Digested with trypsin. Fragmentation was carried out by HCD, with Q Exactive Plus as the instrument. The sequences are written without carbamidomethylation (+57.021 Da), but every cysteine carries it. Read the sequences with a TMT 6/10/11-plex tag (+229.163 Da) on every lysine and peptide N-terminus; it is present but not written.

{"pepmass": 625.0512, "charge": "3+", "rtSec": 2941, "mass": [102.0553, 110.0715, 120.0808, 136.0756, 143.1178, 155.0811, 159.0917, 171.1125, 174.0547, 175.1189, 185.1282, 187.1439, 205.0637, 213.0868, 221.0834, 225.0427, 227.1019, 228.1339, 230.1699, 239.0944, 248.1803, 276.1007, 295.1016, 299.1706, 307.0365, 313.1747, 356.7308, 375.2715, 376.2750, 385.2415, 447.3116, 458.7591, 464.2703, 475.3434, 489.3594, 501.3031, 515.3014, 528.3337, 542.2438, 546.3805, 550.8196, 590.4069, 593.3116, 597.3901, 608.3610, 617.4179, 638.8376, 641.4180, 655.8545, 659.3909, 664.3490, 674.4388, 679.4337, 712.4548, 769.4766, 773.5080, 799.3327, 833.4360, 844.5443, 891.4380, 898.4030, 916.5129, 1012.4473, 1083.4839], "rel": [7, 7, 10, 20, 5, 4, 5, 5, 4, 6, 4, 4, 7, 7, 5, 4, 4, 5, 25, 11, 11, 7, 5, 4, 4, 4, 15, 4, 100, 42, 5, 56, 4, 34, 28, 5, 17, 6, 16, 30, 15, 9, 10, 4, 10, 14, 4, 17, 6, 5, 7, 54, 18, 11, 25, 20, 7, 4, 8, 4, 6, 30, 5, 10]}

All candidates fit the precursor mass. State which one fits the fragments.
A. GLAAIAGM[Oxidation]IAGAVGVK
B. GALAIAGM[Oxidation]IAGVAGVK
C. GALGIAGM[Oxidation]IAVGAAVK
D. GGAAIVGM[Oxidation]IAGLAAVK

GALGIAGM[Oxidation]IAVGAAVK, candidate C. b and y ions with a match: 2 for A, 2 for B, 12 for C and 4 for D.

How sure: 0.99
Ions assigned: [(376.2750, "y1"), (674.4388, "y5"), (475.3434, "y2"), (546.3805, "y3"), (916.5129, "b8"), (769.4766, "b7"), (230.1699, "whole tag"), (773.5080, "y6"), (641.4180, "b5"), (617.4179, "y4"), (712.4548, "b6"), (844.5443, "y7"), (276.1007, "AGM[Oxidation] internal"), (205.0637, "GM[Oxidation] internal"), (528.3337, "b4"), (143.1178, "LG-28 internal"), (171.1125, "LG internal"), (228.1339, "AVG internal"), (299.1706, "GIAG internal"), (185.1282, "AL internal")]